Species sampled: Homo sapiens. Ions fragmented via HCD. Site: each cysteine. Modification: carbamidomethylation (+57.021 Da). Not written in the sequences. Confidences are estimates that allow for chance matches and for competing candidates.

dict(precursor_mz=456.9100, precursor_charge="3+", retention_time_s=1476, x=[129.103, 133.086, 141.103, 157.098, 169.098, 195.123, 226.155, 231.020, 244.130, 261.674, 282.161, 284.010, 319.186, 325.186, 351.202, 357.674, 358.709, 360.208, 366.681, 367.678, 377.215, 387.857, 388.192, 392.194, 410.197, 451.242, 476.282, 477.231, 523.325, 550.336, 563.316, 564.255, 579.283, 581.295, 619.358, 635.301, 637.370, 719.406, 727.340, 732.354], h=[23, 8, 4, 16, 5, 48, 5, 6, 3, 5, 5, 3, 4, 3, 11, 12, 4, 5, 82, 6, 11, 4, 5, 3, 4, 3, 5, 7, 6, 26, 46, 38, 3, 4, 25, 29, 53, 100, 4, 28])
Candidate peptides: {"GGPKPLSPASSQDK": 0.90}
Mods: none
Molecular formula: C58H97N17O21
Precursor error: +2.7 ppm
Share of listed intensity explained: 48%
Cleavages seen: 4 of 13
Precursor neutral mass: 1367.708 Da
Residues the ladder does not order: G1-L6, A9-S10, S11-K14
Explained peaks: {"y1-H2O": 129.103, "int. PA-CO": 141.103, "int. PA": 169.098, "int. PK": 226.155, "y2-H2O": 244.130, "b7(2+)": 319.186, "y7-H2O(2+)": 357.674, "b8-H2O(2+)": 358.709, "y7(2+)": 366.681, "y8(2+)": 410.197, "y4": 477.231, "int. PKPLS": 523.325, "b6": 550.336, "b7-H2O": 619.358, "y6": 635.301, "b7": 637.370, "y7": 732.354}